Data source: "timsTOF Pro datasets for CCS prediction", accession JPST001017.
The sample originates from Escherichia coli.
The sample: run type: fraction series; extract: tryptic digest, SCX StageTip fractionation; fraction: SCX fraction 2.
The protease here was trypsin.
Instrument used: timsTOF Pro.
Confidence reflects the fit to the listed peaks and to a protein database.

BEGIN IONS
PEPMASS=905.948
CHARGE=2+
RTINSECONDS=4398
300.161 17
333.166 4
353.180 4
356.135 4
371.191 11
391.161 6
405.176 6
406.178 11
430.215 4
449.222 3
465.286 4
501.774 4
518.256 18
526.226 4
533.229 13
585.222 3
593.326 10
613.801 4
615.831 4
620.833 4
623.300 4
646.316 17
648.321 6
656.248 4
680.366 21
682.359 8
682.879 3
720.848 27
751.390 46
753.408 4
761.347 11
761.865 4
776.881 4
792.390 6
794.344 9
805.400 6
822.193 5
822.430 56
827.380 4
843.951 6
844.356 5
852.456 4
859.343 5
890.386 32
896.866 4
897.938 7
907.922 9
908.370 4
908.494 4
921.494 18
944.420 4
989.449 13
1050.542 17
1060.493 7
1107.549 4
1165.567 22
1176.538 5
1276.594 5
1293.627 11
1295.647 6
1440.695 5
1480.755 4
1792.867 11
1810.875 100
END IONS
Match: IDAAFQDEVAASEGFLK
Chance of being right: 99%
Calculated monoisotopic mass: 1809.8785 Da
Matched intensity: 68%
Backbone bonds with an ion: 9 of 16
Taxon: Escherichia coli
Order not fixed by the main ion series: I1-A4, E13-K17
Fragment matches: {"b4-H2O+": 353.180, "b4+": 371.191, "int FQD": 391.161, "int DAAF": 405.176, "b5+": 518.256, "y5+": 593.326, "b6+": 646.316, "y6+": 680.366, "y13++": 720.848, "y7+": 751.390, "b7+": 761.347, "y8-NH3+": 805.400, "y8+": 822.430, "b8+": 890.386, "y9+": 921.494, "b9+": 989.449, "y10+": 1050.542, "b10+": 1060.493, "y11+": 1165.567, "y12-NH3+": 1276.594, "y12+": 1293.627, "y13+": 1440.695, "precursor+": 1810.875}